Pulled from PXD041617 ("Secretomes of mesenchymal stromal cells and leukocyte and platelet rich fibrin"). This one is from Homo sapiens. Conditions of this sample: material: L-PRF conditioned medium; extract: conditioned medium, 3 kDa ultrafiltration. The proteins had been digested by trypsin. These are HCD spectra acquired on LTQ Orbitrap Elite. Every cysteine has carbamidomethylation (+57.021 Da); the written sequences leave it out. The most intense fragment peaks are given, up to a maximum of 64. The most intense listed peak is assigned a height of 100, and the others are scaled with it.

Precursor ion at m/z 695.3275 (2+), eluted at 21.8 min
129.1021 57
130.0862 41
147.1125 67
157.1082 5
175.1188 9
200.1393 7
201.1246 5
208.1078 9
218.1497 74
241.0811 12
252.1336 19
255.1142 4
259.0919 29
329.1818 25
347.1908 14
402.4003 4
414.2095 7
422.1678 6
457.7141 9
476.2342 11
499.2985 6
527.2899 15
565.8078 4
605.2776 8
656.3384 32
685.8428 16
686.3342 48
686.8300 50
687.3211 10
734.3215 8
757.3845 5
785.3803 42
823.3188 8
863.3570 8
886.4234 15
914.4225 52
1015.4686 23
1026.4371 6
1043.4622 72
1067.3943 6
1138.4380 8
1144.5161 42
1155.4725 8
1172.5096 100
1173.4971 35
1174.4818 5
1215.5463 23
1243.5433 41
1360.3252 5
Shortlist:
#1 REQLEEEEEAK - very high
Chemical formula: C56H92N16O25
Backbone bonds with an ion: 8 of 10
Protein's organism: Homo sapiens
Precursor neutral mass: 1388.640 Da
Peptide ends: one end was not made by the enzyme
Order not fixed by the main ion series: R1-Q3
Fragment ions:
129.1021 57 y1-H2O
130.0862 41 y1-NH3
147.1125 67 y1
157.1082 5 none
175.1188 9 none
200.1393 7 y2-H2O
201.1246 5 y2-NH3
208.1078 9 none
218.1497 74 y2
241.0811 12 int EE-H2O
252.1336 19 none
255.1142 4 none
259.0919 29 int EE
329.1818 25 y3-H2O
347.1908 14 y3
402.4003 4 none
414.2095 7 b3
422.1678 6 none
457.7141 9 b7++
476.2342 11 y4
499.2985 6 a4
527.2899 15 b4
565.8078 4 none
605.2776 8 y5
656.3384 32 b5
685.8428 16 none
686.3342 48 none
686.8300 50 none
687.3211 10 none
734.3215 8 y6
757.3845 5 a6
785.3803 42 b6
823.3188 8 none
863.3570 8 y7
886.4234 15 a7
914.4225 52 b7
1015.4686 23 a8
1026.4371 6 b8-NH3
1043.4622 72 b8
1067.3943 6 none
1138.4380 8 none
1144.5161 42 a9
1155.4725 8 b9-NH3
1172.5096 100 b9
1173.4971 35 none
1174.4818 5 none
1215.5463 23 y10-H2O
1243.5433 41 b10
1360.3252 5 none